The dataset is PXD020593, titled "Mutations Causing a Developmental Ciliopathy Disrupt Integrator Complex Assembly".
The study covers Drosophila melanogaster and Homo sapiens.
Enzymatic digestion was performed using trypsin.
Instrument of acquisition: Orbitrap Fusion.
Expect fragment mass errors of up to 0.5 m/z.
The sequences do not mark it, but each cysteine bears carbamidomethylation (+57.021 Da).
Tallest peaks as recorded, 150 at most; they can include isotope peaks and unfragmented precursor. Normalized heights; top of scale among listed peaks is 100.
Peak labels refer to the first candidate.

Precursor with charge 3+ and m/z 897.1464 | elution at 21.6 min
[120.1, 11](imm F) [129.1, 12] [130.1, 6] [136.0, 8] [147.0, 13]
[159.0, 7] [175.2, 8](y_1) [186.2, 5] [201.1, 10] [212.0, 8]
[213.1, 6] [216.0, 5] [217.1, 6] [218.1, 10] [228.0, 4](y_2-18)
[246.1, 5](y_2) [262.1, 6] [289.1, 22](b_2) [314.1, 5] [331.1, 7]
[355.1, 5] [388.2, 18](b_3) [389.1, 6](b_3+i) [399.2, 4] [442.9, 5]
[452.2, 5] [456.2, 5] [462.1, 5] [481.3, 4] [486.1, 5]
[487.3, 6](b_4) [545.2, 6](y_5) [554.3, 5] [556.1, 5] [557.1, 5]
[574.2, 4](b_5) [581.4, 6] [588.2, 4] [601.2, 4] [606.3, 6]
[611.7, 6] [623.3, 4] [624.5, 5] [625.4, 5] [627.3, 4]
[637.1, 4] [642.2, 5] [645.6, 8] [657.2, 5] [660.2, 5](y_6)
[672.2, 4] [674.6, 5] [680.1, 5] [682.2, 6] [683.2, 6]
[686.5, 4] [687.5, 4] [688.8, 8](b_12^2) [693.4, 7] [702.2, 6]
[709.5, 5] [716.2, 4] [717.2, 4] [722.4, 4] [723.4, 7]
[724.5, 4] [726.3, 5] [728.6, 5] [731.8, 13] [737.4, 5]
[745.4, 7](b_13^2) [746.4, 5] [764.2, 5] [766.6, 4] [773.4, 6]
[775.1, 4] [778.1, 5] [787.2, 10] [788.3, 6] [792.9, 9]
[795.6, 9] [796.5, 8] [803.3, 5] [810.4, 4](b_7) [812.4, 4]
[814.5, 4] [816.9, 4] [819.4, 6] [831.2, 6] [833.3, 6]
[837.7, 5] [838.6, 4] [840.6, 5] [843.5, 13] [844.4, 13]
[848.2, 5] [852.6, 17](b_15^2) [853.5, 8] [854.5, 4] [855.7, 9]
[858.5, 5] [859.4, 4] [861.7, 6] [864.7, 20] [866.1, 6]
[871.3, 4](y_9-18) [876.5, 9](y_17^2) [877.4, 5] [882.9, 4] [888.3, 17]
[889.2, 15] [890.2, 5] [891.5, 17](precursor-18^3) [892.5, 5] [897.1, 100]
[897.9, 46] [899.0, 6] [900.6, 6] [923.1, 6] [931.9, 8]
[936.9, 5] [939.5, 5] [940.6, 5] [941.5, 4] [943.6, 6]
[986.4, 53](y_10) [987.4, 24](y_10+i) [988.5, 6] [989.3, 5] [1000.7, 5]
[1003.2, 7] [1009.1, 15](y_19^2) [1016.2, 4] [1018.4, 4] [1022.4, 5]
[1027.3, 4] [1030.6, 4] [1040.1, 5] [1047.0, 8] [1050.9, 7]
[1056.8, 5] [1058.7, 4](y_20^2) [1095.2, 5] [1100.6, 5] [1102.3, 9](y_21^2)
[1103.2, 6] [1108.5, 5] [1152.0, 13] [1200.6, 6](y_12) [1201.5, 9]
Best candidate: CQVVSVHKPGFHLTIPATGDVVTAR
P(correct): 99%
PTMs: only the fixed ones; Chemical formula: C119H193N35O34S; Calculated monoisotopic mass: 2688.4170 Da; Error: +0.1 ppm; Matched intensity: 23%; Cleavages seen: 14 of 24; Protein match: Csl4 (Csl4, Q9VKJ4); Position in protein: 54-78; Organism: Drosophila melanogaster; Order not fixed by the main ion series: C1-Q2, P9-H12, T14-I15, P16-G19, V21-T23